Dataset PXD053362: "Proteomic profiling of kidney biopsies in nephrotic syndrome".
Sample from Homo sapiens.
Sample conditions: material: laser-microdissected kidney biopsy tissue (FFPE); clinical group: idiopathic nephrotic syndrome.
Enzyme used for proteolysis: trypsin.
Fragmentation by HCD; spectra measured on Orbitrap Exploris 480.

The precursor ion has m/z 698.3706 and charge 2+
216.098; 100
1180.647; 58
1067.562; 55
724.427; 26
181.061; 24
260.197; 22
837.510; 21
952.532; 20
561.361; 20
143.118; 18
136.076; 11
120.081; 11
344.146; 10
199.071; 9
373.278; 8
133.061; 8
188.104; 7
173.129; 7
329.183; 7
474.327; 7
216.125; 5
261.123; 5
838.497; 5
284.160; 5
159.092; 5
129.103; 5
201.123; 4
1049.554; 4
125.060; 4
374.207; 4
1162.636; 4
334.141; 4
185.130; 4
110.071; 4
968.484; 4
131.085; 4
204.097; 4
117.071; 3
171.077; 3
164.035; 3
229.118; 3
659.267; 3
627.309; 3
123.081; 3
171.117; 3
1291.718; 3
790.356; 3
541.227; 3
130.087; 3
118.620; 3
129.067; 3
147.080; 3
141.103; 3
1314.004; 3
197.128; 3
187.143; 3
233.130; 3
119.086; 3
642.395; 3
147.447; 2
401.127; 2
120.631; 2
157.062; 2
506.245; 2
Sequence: SQIDDLYSTIK(+14.02)V [good]
Modifications: methylation on K11; Molecular formula: C62H102N14O22; Theoretical neutral mass: 1394.7293 Da; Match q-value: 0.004; Protein: Long-chain-fatty-acid--CoA ligase 1 (ACSL1, P33121); Stretches of unproven order: S1-Q2, K11-V12
Assigned peaks: Imm-Y at 136.076, a2 at 188.104, b2-NH3 at 199.071, internal-ID-CO at 201.123, b2 at 216.098, internal-ID at 229.118, y2 at 260.197, b3 at 329.183, internal-IDD at 344.146, y3 at 373.278, y4 at 474.327, b5-H2O at 541.227, y5 at 561.361, y6 at 724.427, y7 at 837.510, y8 at 952.532, y9-H2O at 1049.554, y9 at 1067.562, y10-H2O at 1162.636, y10 at 1180.647